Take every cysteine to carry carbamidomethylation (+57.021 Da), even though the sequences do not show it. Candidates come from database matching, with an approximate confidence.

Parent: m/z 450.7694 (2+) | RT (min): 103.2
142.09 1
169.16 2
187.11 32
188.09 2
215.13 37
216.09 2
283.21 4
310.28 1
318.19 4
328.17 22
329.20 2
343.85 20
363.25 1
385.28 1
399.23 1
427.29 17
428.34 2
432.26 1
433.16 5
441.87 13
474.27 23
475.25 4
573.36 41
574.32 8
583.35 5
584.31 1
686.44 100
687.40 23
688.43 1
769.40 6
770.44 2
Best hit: DVLVRWL - secure, 99%
Mods: none | Calculated mass: 899.5229 Da | Precursor error: +1.5 ppm | Matched intensity: 94% | Bonds covered: 5 of 6 | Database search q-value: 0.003 | Observed mass: 899.524 Da | Specificity: one end was not made by the enzyme | Stretches of unproven order: D1-V2
Peak assignments: 686.44 = y5; 573.36 = y4; 215.13 = b2; 187.11 = a2; 474.27 = y3; 687.40 = y5 iso1; 328.17 = b3; 343.85 = y5++; 427.29 = b4; 441.87 = p-H2O++; 574.32 = y4 iso1; 769.40 = b6; 583.35 = b5; 283.21 = b5-H2O++; 318.19 = y2; 475.25 = y3 iso1; 428.34 = b4 iso1; 770.44 = b6 iso1; 584.31 = b5 iso1

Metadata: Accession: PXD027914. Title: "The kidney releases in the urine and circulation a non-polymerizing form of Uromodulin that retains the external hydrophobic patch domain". organism=Homo sapiens. Sample conditions: method: Orbitrap Fusion Lumos, chymotrypsin digest, CID. Proteins were proteolysed with chymotrypsin. The fragmentation method was CID. Fragment masses are of low resolution, good to about 0.5 m/z.